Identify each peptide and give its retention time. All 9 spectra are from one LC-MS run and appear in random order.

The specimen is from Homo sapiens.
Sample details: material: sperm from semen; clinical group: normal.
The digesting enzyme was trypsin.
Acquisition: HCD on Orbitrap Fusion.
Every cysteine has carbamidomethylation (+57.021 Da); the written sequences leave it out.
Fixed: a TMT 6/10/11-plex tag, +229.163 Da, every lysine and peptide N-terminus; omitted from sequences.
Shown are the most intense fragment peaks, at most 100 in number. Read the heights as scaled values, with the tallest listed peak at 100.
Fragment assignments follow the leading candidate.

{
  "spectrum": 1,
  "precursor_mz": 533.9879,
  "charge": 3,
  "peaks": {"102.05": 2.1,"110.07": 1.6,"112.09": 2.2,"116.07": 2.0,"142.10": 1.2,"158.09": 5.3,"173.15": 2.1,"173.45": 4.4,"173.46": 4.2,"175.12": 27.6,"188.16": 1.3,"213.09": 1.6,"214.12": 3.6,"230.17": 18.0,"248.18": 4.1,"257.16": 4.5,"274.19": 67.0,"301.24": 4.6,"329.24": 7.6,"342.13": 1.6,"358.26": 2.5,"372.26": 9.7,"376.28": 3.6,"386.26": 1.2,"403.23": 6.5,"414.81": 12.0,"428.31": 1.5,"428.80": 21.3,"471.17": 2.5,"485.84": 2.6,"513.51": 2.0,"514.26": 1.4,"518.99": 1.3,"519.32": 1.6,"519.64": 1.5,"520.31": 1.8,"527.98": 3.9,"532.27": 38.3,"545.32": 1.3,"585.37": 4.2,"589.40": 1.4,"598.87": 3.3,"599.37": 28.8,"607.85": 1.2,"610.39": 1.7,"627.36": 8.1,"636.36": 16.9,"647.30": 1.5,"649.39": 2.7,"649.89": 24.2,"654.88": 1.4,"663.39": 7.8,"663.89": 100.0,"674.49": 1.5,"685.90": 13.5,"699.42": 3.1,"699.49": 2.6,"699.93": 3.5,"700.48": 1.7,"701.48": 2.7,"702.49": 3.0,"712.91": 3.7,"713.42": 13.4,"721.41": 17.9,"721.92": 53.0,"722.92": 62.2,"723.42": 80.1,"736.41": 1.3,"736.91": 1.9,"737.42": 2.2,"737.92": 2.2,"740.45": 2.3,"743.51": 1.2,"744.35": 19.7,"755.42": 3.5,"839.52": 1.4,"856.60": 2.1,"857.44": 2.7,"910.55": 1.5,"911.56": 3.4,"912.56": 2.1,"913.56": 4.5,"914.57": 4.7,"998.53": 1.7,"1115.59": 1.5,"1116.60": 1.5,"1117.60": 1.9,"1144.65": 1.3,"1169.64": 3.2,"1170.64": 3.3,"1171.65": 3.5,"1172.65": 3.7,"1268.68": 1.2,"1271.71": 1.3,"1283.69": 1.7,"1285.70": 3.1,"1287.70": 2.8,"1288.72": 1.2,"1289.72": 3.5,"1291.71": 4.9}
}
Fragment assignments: 175.12 y1, 274.19 y2, 403.23 y3, 532.27 y4, 647.30 y5, 744.35 y6, 857.44 y7, 607.85 y8^2+, 1271.71 y9, 636.36 y9^2+, 329.24 b1, 386.26 b2, 743.51 b3, 372.26 b3^2+, 856.60 b4, 428.80 b4^2+, 599.37 b7^2+, 663.89 b8^2+, 713.42 b9^2+, 158.09 y1-NH3, 257.16 y2-NH3, 514.26 y4-H2O, 627.36 y9-H2O^2+, 654.88 b8-H2O^2+, 301.24 a1, 358.26 a2, 527.98 prec-H2O^3+, 213.09 internal PD, 342.13 internal PDE, 471.17 internal PDEE, 102.05 immonium E, 112.09 immonium R-NH3, 230.17 tag ion
Likeliest peptide: VGKIPDEEVR
Confidence: 0.99
Not ruled out: none found
RT: 18.2 min

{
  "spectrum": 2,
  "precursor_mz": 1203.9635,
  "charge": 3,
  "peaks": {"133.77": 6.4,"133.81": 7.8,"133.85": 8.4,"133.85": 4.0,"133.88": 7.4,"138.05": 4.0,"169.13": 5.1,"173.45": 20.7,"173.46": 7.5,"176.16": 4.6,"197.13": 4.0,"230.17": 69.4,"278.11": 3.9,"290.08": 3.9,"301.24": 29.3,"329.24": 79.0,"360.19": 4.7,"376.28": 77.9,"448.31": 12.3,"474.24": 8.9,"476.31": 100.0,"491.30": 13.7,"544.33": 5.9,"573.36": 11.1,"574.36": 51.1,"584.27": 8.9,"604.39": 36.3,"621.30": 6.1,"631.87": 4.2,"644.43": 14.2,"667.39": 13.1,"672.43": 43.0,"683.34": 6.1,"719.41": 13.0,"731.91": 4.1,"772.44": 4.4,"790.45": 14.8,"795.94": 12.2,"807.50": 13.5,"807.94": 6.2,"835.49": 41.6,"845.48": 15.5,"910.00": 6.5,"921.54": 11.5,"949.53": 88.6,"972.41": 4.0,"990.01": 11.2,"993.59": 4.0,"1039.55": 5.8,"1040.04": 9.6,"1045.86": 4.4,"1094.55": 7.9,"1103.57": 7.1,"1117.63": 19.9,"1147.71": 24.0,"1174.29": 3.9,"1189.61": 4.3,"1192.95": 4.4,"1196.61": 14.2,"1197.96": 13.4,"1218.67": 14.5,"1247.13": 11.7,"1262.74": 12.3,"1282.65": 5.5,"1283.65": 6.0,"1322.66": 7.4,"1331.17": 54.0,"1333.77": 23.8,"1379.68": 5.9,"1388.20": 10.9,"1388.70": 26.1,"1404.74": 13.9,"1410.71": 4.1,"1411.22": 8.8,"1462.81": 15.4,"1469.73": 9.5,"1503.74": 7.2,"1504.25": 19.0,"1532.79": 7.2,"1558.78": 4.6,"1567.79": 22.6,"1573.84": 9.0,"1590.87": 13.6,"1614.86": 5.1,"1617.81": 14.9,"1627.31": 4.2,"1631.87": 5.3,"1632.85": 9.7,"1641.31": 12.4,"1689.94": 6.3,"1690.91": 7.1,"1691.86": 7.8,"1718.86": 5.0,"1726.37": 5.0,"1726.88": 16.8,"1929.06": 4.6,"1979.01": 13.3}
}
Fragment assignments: 376.28 y1, 491.30 y2, 604.39 y3, 719.41 y4, 790.45 y5, 1147.71 y6, 574.36 y6^2+, 1262.74 y7, 631.87 y7^2+, 1333.77 y8, 667.39 y8^2+, 1462.81 y9, 731.91 y9^2+, 1590.87 y10, 795.94 y10^2+, 1689.94 y11, 845.48 y11^2+, 910.00 y12^2+, 1979.01 y13, 990.01 y13^2+, 1039.55 y14^2+, 1103.57 y15^2+, 1196.61 y17^2+, 1247.13 y18^2+, 1282.65 y19^2+, 1331.17 y20^2+, 1388.20 y21^2+, 1469.73 y22^2+, 1567.79 y24^2+, 1641.31 y25^2+, 1094.55 y25^3+, 329.24 b1, 476.31 b2, 573.36 b3, 672.43 b4, 835.49 b5, 949.53 b6, 1117.63 b8, 1218.67 b9, 1404.74 b11, 1532.79 b12, 1631.87 b13, 1410.71 b21^2+, 1503.74 b23^2+, 1617.81 b25^2+, 772.44 y5-H2O, 1573.84 y10-NH3, 1322.66 y20-NH3^2+, 1379.68 y21-NH3^2+, 1558.78 y24-H2O^2+, 301.24 a1, 448.31 a2, 644.43 a4, 807.50 a5, 921.54 a6, 1197.96 prec-H2O^3+, 169.13 internal PV-CO, 197.13 internal PV, 278.11 internal YN, 290.08 internal CE, 360.19 internal PVY, 474.24 internal PVYN, 544.33 internal ADK, 584.27 internal PATGEQ, 230.17 tag ion, 1040.04 y14^2+ isotope, 1388.70 y21^2+ isotope, 1411.22 b21^2+ isotope, 1504.25 b23^2+ isotope
Likeliest peptide: VFPVYNPATGEQVCEVQEADKADIDK
Confidence: 0.99
Not ruled out: none found
RT: 28.5 min

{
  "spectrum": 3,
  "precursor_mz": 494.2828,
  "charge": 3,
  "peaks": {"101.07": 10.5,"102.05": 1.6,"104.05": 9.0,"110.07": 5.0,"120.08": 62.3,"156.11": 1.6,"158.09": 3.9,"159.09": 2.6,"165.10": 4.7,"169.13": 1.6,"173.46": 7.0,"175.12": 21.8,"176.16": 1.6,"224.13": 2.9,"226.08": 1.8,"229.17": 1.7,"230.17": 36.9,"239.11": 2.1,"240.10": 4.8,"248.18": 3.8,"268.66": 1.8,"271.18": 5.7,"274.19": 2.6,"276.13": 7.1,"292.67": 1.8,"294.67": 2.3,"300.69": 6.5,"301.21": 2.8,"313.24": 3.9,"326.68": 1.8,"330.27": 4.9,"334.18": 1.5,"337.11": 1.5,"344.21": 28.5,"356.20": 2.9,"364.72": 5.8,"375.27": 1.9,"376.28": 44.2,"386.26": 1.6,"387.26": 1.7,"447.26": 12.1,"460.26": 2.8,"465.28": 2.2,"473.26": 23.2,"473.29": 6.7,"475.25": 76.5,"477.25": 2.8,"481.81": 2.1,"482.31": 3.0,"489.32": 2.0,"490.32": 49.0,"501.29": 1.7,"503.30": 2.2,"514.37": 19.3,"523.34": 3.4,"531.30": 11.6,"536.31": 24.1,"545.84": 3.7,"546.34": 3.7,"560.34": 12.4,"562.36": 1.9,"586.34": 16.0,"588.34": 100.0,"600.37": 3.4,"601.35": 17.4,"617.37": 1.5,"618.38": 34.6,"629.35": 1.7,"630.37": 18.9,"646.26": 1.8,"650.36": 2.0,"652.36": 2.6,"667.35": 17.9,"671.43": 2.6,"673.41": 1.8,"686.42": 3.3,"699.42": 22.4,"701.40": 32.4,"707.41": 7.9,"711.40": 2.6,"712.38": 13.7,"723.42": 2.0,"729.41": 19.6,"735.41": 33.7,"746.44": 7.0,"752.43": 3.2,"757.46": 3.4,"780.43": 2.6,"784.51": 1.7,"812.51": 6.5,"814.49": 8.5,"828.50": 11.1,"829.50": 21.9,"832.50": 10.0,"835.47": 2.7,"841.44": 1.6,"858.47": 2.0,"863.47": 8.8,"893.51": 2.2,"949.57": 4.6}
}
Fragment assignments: 376.28 y1, 490.32 y2, 618.38 y3, 746.44 y4, 893.51 y5, 447.26 y5^2+, 344.21 b1, 475.25 b2, 588.34 b3, 735.41 b4, 863.47 b5, 473.29 y2-NH3, 600.37 y3-H2O, 601.35 y3-NH3, 729.41 y4-NH3, 560.34 a3, 707.41 a4, 835.47 a5, 276.13 internal FQ, 101.07 immonium Q, 104.05 immonium M, 120.08 immonium F, 230.17 tag ion
Likeliest peptide: NMLFQQNK
Confidence: 0.99
Not ruled out: none found
RT: 22.9 min

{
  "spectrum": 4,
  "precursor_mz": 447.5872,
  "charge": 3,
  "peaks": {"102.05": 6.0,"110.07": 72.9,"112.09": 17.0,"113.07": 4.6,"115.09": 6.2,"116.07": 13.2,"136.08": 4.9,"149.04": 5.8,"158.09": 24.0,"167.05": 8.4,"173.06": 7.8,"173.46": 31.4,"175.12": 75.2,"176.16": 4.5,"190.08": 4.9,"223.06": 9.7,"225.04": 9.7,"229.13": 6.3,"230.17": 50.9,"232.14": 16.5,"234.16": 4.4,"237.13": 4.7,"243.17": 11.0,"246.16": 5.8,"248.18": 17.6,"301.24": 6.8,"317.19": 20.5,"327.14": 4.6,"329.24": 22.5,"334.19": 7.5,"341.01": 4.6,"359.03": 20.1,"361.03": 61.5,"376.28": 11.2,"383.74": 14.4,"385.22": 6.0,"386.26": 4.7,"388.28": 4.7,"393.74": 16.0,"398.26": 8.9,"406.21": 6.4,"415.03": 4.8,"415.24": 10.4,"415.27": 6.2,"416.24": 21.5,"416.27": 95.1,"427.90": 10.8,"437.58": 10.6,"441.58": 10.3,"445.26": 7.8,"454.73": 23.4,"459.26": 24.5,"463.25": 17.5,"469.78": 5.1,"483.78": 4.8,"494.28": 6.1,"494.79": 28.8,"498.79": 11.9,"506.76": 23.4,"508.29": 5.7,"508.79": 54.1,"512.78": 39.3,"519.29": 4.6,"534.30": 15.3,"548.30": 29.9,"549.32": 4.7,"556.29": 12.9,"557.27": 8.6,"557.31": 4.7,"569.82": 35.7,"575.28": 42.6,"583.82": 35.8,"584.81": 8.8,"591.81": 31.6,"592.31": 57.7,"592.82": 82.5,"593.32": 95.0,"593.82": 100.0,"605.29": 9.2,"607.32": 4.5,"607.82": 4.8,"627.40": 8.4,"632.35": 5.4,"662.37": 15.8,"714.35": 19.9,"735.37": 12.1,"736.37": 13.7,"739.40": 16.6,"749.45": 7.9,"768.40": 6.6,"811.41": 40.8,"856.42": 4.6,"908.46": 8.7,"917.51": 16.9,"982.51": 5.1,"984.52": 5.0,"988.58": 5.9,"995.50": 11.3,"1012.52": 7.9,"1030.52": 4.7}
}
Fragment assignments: 175.12 y1, 246.16 y2, 317.19 y3, 575.28 y5, 463.25 y8^2+, 1012.52 y9, 506.76 y9^2+, 329.24 b1, 416.27 b2, 383.74 b5^2+, 512.78 b7^2+, 548.30 b8^2+, 583.82 b9^2+, 158.09 y1-NH3, 229.13 y2-NH3, 557.27 y5-H2O, 714.35 y6-NH3, 811.41 y7-NH3, 406.21 y7-NH3^2+, 908.46 y8-NH3, 454.73 y8-NH3^2+, 995.50 y9-NH3, 398.26 b2-H2O, 749.45 b5-NH3, 301.24 a1, 388.28 a2, 441.58 prec-H2O^3+, 102.05 immonium E, 112.09 immonium R-NH3, 230.17 tag ion
Likeliest peptide: VSPPREEAAR
Confidence: 0.99
Not ruled out: none found
RT: 10.9 min

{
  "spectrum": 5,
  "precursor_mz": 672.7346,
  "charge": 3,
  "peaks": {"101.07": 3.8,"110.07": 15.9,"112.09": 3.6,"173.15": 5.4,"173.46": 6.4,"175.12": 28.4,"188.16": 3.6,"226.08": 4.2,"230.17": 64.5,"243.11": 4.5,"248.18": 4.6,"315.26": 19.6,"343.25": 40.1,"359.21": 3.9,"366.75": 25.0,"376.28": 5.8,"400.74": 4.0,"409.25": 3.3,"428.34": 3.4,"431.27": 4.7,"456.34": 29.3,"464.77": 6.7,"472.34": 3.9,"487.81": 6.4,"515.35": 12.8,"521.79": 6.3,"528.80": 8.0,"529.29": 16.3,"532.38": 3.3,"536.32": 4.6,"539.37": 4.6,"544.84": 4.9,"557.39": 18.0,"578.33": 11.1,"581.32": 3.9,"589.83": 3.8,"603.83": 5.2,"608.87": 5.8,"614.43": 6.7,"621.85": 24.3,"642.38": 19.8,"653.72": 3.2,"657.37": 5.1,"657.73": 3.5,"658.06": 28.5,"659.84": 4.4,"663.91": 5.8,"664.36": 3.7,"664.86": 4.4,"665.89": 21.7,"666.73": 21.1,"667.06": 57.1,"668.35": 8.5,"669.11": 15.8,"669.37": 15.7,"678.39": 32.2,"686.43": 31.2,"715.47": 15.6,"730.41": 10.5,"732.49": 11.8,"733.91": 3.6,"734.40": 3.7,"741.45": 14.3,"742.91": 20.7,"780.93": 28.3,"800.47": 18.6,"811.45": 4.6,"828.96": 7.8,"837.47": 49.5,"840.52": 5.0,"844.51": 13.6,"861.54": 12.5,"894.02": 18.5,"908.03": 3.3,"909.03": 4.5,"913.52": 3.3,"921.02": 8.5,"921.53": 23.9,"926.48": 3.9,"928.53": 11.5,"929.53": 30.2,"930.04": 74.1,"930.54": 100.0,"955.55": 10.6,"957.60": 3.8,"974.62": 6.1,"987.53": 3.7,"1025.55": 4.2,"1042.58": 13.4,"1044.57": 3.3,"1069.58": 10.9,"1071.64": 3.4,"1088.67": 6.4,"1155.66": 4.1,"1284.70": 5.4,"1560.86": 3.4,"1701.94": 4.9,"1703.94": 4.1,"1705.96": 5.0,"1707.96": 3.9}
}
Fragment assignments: 175.12 y1, 532.38 y2, 732.49 y4, 366.75 y4^2+, 861.54 y5, 431.27 y5^2+, 974.62 y6, 487.81 y6^2+, 1088.67 y7, 544.84 y7^2+, 608.87 y8^2+, 665.89 y9^2+, 730.41 y10^2+, 1560.86 y11, 780.93 y11^2+, 837.47 y12^2+, 343.25 b1, 456.34 b2, 557.39 b3, 686.43 b4, 800.47 b5, 928.53 b6, 1042.58 b7, 1155.66 b8, 1284.70 b9, 515.35 y2-NH3, 715.47 y4-NH3, 844.51 y5-NH3, 957.60 y6-NH3, 1071.64 y7-NH3, 536.32 y7-NH3^2+, 657.37 y9-NH3^2+, 828.96 y12-NH3^2+, 539.37 b3-H2O, 1025.55 b7-NH3, 315.26 a1, 428.34 a2, 666.73 prec-H2O^3+, 667.06 prec-NH3^3+, 243.11 internal NQ, 101.07 immonium Q, 112.09 immonium R-NH3, 230.17 tag ion
Likeliest peptide: LLTENQNLETVKR
Confidence: 0.99
Not ruled out: none found
RT: 21.6 min

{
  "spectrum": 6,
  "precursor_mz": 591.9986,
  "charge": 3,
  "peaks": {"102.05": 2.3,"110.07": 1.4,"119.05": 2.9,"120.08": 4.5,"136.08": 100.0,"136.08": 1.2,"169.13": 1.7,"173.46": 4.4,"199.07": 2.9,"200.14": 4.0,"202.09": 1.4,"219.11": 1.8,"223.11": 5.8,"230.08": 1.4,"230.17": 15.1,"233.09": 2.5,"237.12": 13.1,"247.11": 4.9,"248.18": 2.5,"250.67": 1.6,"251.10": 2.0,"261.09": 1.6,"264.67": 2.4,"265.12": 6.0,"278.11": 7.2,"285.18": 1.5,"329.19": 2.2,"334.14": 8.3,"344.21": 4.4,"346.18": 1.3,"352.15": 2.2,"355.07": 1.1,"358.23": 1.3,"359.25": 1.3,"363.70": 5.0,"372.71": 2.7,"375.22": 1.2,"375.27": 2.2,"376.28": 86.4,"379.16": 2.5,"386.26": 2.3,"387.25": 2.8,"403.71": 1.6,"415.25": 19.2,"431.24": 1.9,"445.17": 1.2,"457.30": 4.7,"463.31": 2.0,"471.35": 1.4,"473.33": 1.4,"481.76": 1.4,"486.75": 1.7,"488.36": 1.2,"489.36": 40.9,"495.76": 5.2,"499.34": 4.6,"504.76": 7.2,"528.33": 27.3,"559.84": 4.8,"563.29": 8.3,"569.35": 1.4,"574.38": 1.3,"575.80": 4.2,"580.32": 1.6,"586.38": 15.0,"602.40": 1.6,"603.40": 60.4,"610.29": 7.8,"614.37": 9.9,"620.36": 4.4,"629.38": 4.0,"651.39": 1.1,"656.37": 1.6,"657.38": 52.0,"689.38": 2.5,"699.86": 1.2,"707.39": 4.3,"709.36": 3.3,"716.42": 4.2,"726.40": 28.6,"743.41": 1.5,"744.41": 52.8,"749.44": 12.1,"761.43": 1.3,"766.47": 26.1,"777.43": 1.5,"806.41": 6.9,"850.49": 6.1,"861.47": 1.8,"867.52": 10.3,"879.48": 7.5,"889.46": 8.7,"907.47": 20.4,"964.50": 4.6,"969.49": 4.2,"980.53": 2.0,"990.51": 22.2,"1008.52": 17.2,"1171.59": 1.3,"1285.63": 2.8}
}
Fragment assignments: 376.28 y1, 489.36 y2, 603.40 y3, 766.47 y4, 867.52 y5, 344.21 b1, 415.25 b2, 528.33 b3, 657.38 b4, 744.41 b5, 907.47 b6, 1008.52 b7, 1171.59 b8, 1285.63 b9, 359.25 y1-NH3, 471.35 y2-H2O, 586.38 y3-NH3, 749.44 y4-NH3, 375.22 y4-NH3^2+, 850.49 y5-NH3, 726.40 b5-H2O, 889.46 b6-H2O, 990.51 b7-H2O, 387.25 a2, 629.38 a4, 716.42 a5, 879.48 a6, 980.53 a7, 223.11 internal SY-CO, 233.09 internal SY-H2O, 237.12 internal YT-CO, 247.11 internal YT-H2O, 251.10 internal SY, 265.12 internal YT, 278.11 internal YN, 334.14 internal SYT-H2O, 352.15 internal SYT, 379.16 internal TYN, 102.05 immonium E, 136.08 immonium Y, 230.17 tag ion
Likeliest peptide: NALESYTYNIK
Confidence: 0.99
Not ruled out: none found
RT: 25.8 min

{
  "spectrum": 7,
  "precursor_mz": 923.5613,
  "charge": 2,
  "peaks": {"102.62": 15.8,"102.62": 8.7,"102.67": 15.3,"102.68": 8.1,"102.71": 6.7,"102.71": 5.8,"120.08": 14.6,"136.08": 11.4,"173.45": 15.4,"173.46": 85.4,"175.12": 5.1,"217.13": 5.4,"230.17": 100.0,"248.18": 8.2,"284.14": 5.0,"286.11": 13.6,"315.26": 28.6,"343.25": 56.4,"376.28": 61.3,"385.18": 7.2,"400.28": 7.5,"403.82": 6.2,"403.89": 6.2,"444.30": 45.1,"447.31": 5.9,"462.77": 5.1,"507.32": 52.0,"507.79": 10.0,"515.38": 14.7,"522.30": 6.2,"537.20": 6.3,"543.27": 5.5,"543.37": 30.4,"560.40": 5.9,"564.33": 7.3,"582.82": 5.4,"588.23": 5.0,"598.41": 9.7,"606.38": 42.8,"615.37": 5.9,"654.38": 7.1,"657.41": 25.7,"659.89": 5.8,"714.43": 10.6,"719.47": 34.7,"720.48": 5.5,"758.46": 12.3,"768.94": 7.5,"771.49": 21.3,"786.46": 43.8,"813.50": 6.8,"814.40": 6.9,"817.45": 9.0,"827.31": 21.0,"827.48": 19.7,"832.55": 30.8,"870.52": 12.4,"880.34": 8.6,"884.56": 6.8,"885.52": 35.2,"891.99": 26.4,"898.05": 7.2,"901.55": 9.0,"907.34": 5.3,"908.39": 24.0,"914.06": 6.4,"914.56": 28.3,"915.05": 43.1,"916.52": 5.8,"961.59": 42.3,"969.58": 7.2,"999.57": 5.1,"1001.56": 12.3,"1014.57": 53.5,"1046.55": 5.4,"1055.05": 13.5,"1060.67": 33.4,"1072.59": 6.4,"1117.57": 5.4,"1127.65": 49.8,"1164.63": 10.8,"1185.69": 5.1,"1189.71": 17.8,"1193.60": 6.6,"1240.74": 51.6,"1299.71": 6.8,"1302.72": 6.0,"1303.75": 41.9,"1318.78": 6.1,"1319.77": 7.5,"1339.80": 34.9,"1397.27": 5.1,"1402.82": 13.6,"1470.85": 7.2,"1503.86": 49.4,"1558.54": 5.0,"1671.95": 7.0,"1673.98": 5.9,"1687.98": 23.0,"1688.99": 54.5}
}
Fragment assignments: 376.28 y1, 507.32 y2, 606.38 y3, 719.47 y4, 832.55 y5, 961.59 y6, 1060.67 y7, 1189.71 y8, 1303.75 y9, 1402.82 y10, 1503.86 y11, 343.25 b1, 444.30 b2, 543.37 b3, 657.41 b4, 786.46 b5, 885.52 b6, 1014.57 b7, 1127.65 b8, 1240.74 b9, 1339.80 b10, 1470.85 b11, 315.26 a1, 515.38 a3, 758.46 a5, 914.56 prec-H2O^2+, 915.05 prec-NH3^2+, 230.17 tag ion
Likeliest peptide: ITVNEVELLVMK
Confidence: 0.99
Not ruled out: none found
RT: 35.7 min

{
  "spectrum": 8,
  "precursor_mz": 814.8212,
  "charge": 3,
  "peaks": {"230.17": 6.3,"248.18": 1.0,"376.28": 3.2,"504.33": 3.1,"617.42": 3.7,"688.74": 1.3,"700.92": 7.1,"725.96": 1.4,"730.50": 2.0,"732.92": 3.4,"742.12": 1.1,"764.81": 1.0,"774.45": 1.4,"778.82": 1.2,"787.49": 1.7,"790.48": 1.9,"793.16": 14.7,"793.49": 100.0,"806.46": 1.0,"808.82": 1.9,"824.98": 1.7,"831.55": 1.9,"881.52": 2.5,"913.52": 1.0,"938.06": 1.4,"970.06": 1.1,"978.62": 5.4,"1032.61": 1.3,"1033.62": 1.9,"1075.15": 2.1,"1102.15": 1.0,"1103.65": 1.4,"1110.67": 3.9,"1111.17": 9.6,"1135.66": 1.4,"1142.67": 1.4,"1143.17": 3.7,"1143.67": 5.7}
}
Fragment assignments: 376.28 y1, 504.33 y2, 617.42 y3, 730.50 y4, 831.55 y5, 978.62 y6, 725.96 y8^2+, 790.48 y9^2+, 1033.62 y11^2+, 732.92 b6^2+, 806.46 b7^2+, 913.52 b9^2+, 970.06 b10^2+, 793.49 prec-CH4SO^3+, 808.82 prec-H2O^3+, 230.17 tag ion
Likeliest peptide: M(ox)KEEKDFTILQK
Confidence: 0.99
Not ruled out: none found
RT: 22.0 min

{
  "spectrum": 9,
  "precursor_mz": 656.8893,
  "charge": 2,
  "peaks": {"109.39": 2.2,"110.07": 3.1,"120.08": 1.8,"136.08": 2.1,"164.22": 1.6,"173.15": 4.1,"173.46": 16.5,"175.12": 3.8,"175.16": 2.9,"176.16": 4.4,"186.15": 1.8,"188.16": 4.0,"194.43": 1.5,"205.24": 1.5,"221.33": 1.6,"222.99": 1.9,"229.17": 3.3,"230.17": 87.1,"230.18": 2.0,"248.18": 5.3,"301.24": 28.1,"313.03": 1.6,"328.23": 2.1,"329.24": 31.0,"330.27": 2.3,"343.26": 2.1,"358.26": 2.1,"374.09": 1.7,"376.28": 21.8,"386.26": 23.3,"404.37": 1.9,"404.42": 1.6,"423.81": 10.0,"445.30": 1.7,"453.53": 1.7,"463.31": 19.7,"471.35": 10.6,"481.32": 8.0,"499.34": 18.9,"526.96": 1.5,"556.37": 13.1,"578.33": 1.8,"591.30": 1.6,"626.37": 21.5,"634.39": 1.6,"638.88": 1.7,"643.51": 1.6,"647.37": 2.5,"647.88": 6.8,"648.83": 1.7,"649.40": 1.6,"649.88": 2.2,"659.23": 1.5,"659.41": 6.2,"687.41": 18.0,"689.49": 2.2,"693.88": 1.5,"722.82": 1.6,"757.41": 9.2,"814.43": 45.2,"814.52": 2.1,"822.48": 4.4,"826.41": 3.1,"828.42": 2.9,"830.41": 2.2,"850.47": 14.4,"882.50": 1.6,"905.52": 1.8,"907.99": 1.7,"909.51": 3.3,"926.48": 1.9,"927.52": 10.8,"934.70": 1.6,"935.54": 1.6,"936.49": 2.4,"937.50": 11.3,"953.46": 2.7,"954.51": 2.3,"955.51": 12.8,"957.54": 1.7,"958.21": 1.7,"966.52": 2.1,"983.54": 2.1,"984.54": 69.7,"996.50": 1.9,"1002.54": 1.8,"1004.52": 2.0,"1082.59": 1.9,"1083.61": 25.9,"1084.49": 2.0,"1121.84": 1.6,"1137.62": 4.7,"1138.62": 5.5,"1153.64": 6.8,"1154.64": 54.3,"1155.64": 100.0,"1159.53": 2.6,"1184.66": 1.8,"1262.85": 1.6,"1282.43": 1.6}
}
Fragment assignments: 376.28 y1, 463.31 y2, 626.37 y3, 757.41 y4, 814.43 y5, 927.52 y6, 984.54 y7, 329.24 b1, 386.26 b2, 499.34 b3, 556.37 b4, 687.41 b5, 850.47 b6, 937.50 b7, 445.30 y2-H2O, 909.51 y6-H2O, 966.52 y7-H2O, 301.24 a1, 358.26 a2, 471.35 a3, 659.41 a5, 822.48 a6, 647.88 prec-H2O^2+, 136.08 immonium Y, 230.17 tag ion
Likeliest peptide: VGLGMYSK
Confidence: 0.99
Not ruled out: none found
RT: 23.5 min